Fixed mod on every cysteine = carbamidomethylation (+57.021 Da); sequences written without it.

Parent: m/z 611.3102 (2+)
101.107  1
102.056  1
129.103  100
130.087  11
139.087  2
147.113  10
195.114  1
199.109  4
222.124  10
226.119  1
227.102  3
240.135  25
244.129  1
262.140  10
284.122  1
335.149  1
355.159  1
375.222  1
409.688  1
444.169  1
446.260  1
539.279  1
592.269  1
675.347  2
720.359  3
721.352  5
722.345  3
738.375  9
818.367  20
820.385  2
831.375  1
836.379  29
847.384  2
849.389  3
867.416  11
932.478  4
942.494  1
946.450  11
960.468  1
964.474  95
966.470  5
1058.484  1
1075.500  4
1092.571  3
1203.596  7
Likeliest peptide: no peptide assigned

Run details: The sample: material: cell pellet. The digesting enzyme was trypsin. The mass spectrometer used for acquisition was Q Exactive.